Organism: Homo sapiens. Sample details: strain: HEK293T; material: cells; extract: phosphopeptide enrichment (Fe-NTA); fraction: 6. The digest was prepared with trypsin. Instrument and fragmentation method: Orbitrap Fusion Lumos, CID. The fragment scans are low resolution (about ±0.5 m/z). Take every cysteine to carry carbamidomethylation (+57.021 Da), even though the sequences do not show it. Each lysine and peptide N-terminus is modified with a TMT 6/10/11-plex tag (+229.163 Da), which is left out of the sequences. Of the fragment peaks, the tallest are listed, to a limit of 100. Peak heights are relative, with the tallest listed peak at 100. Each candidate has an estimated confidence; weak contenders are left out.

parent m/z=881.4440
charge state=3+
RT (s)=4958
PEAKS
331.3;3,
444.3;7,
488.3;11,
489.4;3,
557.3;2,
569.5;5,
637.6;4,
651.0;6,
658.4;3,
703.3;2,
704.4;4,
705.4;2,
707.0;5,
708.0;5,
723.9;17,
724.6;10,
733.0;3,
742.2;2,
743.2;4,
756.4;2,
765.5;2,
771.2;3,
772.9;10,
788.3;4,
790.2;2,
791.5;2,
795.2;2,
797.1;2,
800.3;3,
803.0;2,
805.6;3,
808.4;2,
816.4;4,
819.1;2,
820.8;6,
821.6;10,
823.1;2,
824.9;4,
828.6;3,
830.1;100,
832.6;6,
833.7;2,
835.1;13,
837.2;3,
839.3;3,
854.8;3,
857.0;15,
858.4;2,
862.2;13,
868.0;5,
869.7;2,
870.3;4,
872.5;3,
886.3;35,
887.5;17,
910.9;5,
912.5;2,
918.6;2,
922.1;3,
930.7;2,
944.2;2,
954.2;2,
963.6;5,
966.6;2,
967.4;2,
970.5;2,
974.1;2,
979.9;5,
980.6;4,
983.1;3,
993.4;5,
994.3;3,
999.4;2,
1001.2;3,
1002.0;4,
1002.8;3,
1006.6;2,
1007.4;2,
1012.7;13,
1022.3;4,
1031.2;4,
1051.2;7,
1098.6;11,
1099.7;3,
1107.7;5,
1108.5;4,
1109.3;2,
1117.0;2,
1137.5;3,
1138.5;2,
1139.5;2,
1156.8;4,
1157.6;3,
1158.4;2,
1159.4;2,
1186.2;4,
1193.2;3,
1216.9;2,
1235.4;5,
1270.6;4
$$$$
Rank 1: VDLTLDPDTAHPALMLS(ph)PDRR - 99%
Theoretical neutral mass: 2641.3138 Da
Explained intensity: 42%
Bond coverage: 8 of 20
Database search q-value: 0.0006
Species: Homo sapiens
Fragment assignments: [(830.1, "y14++ or y15-H3PO4++"), (886.3, "b6"), (887.5, "b6 isotope"), (723.9, "y13-H3PO4++"), (1098.6, "b8"), (821.6, "y14-H2O++"), (772.9, "y13++"), (444.3, "b2"), (1107.7, "b19-H3PO4++"), (1235.4, "y10"), (1270.6, "b10"), (658.4, "b4"), (331.3, "y2"), (1099.7, "b8 isotope"), (557.3, "b3")]